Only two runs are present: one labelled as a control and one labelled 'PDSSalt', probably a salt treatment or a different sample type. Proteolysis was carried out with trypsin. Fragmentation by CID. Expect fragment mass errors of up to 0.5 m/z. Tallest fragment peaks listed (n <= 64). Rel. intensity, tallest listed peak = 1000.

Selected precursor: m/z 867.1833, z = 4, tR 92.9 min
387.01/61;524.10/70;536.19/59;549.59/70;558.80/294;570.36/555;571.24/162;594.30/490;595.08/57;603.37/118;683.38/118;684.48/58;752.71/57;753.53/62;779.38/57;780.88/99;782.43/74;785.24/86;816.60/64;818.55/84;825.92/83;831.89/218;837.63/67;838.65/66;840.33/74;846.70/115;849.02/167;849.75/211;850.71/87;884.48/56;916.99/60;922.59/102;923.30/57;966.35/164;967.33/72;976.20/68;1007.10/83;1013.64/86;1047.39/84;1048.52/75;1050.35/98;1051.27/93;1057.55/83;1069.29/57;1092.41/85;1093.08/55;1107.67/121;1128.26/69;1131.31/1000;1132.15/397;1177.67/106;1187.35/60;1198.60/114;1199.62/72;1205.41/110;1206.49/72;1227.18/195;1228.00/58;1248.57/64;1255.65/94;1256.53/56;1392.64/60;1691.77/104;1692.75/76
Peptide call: [Acetyl]-ADDHYSSSAASAPSPAAAAAAEAAAVVGSSVIPIVNK, probability 90%
PTMs: acetylation on the N-terminus | Elemental formula: C149H237N41O54 | Monoisotopic mass: 3464.7060 Da | Bonds covered: 12 of 36 | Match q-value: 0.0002 | Residues the ladder does not order: A1-A9, S11-A12, P13-A16, A17-A24, P33-K37
Annotated peaks:
b10(2+)	524.10
y5	570.36
y5 M+1	571.24
b12-18(2+)	594.30
b12(2+)	603.37
y6	683.38
y6 M+1	684.48
b16(2+)	779.38
y7	782.43
b9	976.20
y10	1013.64
b10	1047.39
b24(2+)	1092.41
b25(2+)	1128.26
y25(2+)	1131.31
b26(2+)	1177.67
b12-18	1187.35
b12	1205.41
b12 M+1	1206.49
b27(2+)	1227.18
b28(2+)	1255.65